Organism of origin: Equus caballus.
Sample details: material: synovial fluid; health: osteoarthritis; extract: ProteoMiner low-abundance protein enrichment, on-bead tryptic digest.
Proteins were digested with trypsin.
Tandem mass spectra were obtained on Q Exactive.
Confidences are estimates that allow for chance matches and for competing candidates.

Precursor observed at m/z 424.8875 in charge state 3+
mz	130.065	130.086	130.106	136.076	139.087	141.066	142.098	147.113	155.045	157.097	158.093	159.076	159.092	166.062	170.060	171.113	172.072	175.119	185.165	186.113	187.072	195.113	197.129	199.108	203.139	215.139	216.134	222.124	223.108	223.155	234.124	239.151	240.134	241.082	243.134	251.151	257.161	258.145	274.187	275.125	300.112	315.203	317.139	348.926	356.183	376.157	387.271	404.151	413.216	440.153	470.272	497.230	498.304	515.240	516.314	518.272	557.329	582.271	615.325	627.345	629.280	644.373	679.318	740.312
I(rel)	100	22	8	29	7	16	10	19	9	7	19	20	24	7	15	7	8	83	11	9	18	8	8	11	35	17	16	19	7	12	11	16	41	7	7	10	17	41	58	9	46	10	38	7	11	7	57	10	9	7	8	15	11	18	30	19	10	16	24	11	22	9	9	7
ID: C(+57.02)RPTNQEIVR - secure
Modifications: carbamidomethylation on C1 | Monoisotopic mass: 1271.6405 Da | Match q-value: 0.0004 | Taxon: Equus caballus
Peak identities:
158.093: y(1)-17
175.119: y(1)
257.161: y(2)-17
274.187: y(2)
300.112: b(2)-17
317.139: b(2)
387.271: y(3)
497.230: b(4)-18
498.304: y(4)-18
515.240: b(4)
516.314: y(4)
627.345: y(5)-17
629.280: b(5)
644.373: y(5)
740.312: b(6)-17